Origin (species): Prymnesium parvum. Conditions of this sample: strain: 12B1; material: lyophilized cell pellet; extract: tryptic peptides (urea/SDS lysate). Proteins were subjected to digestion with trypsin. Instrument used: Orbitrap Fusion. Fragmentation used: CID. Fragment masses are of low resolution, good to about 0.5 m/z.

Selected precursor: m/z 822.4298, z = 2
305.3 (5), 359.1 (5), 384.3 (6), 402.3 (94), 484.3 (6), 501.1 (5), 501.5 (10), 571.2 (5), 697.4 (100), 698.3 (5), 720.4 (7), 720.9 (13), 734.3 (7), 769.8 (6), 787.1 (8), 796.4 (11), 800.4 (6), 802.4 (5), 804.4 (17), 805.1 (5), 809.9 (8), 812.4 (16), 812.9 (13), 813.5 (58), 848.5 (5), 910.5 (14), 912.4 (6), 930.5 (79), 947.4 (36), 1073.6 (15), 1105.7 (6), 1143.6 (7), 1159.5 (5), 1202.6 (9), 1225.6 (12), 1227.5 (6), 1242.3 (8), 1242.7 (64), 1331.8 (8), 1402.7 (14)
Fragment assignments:
305.3 → y3 +GTK
402.3 → y4 +P
501.5 → y5 +V
697.4 → y7 +PV
796.4 → y8 +V
910.5 → y9 +N
1073.6 → y10 +Y
1202.6 → y11 +E
1331.8 → y12 +E
1402.7 → y13 +A
571.2 → b5
734.3 → b6 +Y
848.5 → b7 +N
947.4 → b8 +V
1143.6 → b10 +PV
1242.7 → b11 +V
384.3 → y4-H2O
484.3 → y5-NH3
930.5 → b8-NH3
1225.6 → b11-NH3
813.5 → precursor-H2O++
698.3 → y7 isotope
Call: QLAEEYNVPVVPGTK
Certainty: almost certain
Modified residues: none; Chemical formula: C74H118N18O24; Calculated monoisotopic mass: 1642.8566 Da; Matched intensity: 80%; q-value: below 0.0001; Organism: Prymnesium parvum; Measured neutral mass: 1642.845 Da; Order not shown by the fragments: Q1-L2, P9-V10, G13-K15